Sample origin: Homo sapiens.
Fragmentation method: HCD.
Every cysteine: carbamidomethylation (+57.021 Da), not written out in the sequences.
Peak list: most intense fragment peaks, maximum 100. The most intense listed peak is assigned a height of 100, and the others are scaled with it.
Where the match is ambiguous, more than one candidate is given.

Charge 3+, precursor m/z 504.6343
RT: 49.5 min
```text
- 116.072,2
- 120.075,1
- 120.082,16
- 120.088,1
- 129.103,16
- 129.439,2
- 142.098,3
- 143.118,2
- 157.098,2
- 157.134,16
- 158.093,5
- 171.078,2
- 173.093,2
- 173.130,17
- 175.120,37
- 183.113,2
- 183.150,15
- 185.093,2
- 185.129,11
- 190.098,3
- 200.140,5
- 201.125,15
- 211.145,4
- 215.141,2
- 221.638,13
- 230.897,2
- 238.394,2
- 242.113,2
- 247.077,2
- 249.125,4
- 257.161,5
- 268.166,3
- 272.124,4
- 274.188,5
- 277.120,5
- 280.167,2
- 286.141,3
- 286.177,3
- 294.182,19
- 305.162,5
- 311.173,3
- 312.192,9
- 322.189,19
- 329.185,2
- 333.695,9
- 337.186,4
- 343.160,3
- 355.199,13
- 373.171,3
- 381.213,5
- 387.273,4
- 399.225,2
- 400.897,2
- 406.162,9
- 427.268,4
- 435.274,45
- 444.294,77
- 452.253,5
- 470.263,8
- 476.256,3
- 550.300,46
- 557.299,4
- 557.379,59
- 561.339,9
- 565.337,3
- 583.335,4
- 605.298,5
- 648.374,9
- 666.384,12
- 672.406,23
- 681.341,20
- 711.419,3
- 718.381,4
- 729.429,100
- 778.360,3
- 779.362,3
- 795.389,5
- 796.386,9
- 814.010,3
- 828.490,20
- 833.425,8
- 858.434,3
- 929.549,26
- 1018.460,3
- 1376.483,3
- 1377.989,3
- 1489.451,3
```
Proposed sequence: LATSPITVGDLGIVR - almost certain
Modified residues: none; Chemical formula: C67H118N18O21; Backbone bonds with an ion: 12 of 14; Precursor neutral mass: 1510.881 Da
Assignments:
- internal VG-CO, 129.103
- internal VG, 157.098
- a2+, 157.134
- y1-NH3+, 158.093
- internal AT, 173.093
- internal TV-CO, 173.130
- y1+, 175.120
- internal TV-H2O, 183.113
- internal PI-CO, 183.150
- internal SP, 185.093
- b2+, 185.129
- internal TV, 201.125
- internal PI, 211.145
- internal IT, 215.141
- y2-NH3+, 257.161
- b3-H2O+, 268.166
- internal VGD, 272.124
- y2+, 274.188
- internal TSP, 286.141
- b3+, 286.177
- internal PIT-H2O, 294.182
- internal PIT, 312.192
- internal GDLG, 343.160
- b4-H2O+, 355.199
- internal TVGD, 373.171
- y3+, 387.273
- internal TSPI, 399.225
- y4-NH3+, 427.268
- y4+, 444.294
- b5-H2O+, 452.253
- b5+, 470.263
- y5+, 557.379
- y11-H2O++, 561.339
- b6-H2O+, 565.337
- b7-H2O+, 666.384
- y6+, 672.406
- y7-H2O+, 711.419
- y7+, 729.429
- y8+, 828.490
- y9+, 929.549